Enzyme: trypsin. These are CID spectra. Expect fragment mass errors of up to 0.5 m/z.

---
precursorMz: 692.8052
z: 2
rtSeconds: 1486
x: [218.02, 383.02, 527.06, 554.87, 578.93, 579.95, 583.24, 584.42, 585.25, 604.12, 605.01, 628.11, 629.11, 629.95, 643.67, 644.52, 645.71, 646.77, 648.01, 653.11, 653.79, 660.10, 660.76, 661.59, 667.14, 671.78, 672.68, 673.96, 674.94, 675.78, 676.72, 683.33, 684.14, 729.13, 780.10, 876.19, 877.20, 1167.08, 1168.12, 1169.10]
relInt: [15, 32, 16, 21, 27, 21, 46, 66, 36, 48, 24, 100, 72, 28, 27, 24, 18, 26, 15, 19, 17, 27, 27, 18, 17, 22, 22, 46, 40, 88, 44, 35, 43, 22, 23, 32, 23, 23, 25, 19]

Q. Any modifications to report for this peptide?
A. No, none to report.

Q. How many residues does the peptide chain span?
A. It contains 12 residues.

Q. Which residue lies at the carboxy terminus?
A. K (lysine).

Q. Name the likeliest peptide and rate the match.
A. {"SEYEFGHTTDAK": 0.98}

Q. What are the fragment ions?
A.
* 218.02 = y2
* 584.42 = b10++
* 684.14 = parent-H2O++
* 729.13 = y7
* 876.19 = y8
* 877.20 = y8 13C

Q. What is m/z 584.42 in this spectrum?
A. You are looking at b10++ at m/z 584.42, which corresponds to the first 10 residues (SEYEFGHTTD), charge 2+.

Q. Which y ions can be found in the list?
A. y2, y7 and y8.

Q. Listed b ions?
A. b10.